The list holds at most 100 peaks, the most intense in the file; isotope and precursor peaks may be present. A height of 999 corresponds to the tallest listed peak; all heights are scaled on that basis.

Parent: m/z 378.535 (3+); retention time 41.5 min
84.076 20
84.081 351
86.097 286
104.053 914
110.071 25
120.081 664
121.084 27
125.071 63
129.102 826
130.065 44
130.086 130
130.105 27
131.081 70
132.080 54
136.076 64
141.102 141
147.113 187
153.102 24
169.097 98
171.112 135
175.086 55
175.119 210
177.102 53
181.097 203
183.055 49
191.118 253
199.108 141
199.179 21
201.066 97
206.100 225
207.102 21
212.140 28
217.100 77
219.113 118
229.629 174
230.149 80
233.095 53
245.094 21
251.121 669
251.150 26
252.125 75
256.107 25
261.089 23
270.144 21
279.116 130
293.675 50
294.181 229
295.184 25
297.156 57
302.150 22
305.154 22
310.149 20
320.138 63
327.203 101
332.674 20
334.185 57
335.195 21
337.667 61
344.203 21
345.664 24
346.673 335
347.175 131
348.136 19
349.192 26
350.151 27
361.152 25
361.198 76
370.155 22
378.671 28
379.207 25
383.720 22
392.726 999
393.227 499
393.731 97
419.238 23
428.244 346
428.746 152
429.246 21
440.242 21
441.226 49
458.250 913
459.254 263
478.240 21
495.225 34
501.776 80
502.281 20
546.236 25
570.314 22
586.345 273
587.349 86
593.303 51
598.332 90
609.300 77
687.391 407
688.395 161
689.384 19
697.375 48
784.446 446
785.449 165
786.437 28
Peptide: MFAPTKPWR
ID confidence: 0.99
Competing matches: none
Modified residues: none | Calculated monoisotopic mass: 1132.5852 Da | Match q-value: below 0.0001 | Protein: Large ribosomal subunit protein uL4 C-terminal domain-containing protein (100114585, A0A7M7G9F4) | Residues whose order the peaks leave open: none
Labelled peaks: 175.119 y1, 361.198 y2, 458.250 y3, 229.629 y3^2, 586.345 y4, 293.675 y4^2, 687.391 y5, 344.203 y5^2, 784.446 y6, 392.726 y6^2, 428.244 y7^2, 501.776 y8^2, 279.116 b2, 350.151 b3, 440.242 y3-H2O, 441.226 y3-NH3, 335.195 y5-H2O^2, 383.720 y6-H2O^2, 419.238 y7-H2O^2, 251.121 a2, 141.102 internal AP-CO, 169.097 internal AP, 171.112 internal PT-CO, 181.097 internal PT-H2O, 191.118 internal FA-CO, 199.108 internal PT, 212.140 internal TK-H2O, 219.113 internal FA, 230.149 internal TK, 270.144 internal APT, 327.203 internal PTK, 84.081 Imm-K-NH3, 104.053 Imm-M, 120.081 Imm-F, 121.084 Imm-F 13C, 252.125 a2 13C, 393.227 y6^2 13C, 393.731 y6^2 13C2, 428.746 y7^2 13C, 429.246 y7^2 13C2, 459.254 y3 13C, 502.281 y8^2 13C, 587.349 y4 13C, 688.395 y5 13C, 785.449 y6 13C

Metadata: Source organism: Nasonia vitripennis. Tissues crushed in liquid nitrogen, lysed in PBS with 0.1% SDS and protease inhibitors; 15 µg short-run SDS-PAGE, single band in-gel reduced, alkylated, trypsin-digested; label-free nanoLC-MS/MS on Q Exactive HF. Proteolysis: trypsin. Spectra were acquired on Q Exactive HF.